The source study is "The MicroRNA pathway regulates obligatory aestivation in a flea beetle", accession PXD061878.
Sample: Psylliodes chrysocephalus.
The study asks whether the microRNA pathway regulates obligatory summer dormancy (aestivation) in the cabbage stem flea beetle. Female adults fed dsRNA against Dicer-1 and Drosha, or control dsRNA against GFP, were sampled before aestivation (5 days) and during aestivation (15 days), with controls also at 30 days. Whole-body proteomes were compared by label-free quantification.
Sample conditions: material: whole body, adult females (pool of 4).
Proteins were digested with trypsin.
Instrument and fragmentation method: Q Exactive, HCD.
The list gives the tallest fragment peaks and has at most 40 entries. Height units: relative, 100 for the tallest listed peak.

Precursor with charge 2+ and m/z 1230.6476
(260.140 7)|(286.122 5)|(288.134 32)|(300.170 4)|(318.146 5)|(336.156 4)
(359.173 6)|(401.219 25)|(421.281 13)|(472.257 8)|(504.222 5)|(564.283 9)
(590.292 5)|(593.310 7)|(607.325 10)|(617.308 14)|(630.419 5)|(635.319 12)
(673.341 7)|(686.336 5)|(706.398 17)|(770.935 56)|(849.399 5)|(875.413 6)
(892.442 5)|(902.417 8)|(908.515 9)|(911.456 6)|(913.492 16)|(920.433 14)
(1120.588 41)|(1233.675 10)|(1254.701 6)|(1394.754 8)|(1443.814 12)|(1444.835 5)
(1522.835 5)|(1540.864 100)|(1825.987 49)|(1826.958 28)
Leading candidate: TWLYAPGMPPIIPDYDISLAVK
Probability: 90%
Formula: C118H178N24O31S
Theoretical neutral mass: 2459.2811 Da
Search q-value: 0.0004
From protein: Peptidase M1 leukotriene A4 hydrolase/aminopeptidase C-terminal domain-containing protein (PSYICH_LOCUS8474, A0A9P0GG77)
Position in protein: 475-496
Precursor neutral mass: 2459.281 Da
Stretches of unproven order: T1-W2, P6-M8, P10-I11, P13-D14, Y15-D16, I17-K22
Peak identities:
a2 260.140
PGM internal 286.122
b2 288.134
WL internal 300.170
b3 401.219
PPII internal 421.281
b4 564.283
PGMPPI internal 593.310
a5 607.325
b5-H2O 617.308
y6 630.419
b5 635.319
y14^2 770.935
a8 892.442
b8-H2O 902.417
y8 908.515
y17^2 913.492
b8 920.433
y10 1120.588
y11 1233.675
y13 1443.814
y14 1540.864
y17 1825.987